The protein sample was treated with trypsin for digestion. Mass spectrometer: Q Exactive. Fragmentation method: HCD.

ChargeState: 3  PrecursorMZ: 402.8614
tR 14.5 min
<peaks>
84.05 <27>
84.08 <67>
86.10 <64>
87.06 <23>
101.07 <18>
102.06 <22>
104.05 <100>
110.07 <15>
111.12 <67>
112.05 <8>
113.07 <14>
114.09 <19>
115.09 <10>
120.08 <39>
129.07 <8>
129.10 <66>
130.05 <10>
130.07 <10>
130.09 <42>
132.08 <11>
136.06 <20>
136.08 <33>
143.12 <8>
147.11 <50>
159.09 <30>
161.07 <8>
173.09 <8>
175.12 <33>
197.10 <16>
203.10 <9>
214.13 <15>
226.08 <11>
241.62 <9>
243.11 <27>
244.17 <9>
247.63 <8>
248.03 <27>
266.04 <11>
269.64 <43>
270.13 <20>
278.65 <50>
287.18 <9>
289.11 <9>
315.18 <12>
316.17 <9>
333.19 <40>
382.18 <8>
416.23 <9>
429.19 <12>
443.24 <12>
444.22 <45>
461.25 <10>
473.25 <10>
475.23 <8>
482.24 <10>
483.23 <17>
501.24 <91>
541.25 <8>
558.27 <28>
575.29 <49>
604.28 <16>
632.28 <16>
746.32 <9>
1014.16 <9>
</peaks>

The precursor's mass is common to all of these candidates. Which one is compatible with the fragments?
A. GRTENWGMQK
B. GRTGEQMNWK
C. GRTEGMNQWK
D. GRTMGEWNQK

Best fit: C
b and y ions matched to peaks: 6 for A, 5 for B, 11 for C and 5 for D.

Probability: 0.99
Fragment annotation: 84.05 -> immonium E-H2O, 84.08 -> immonium K-NH3, 87.06 -> immonium N, 101.07 -> immonium Q, 102.06 -> immonium E, 104.05 -> immonium M, 129.10 -> y_1-H2O, 130.09 -> y_1-NH3, 147.11 -> y_1, 159.09 -> immonium W, 197.10 -> b_2-NH3, 214.13 -> b_2, 287.18 -> a_3, 315.18 -> b_3, 316.17 -> y_2-NH3, 333.19 -> y_2, 382.18 -> y_6 2+, 416.23 -> a_4, 429.19 -> b_8-NH3 2+, 443.24 -> y_3-H2O, 444.22 -> b_4, 461.25 -> y_3, 473.25 -> a_5, 483.23 -> b_5-H2O, 501.24 -> b_5, 558.27 -> y_4-NH3, 575.29 -> y_4, 604.28 -> a_6, 632.28 -> b_6, 746.32 -> b_7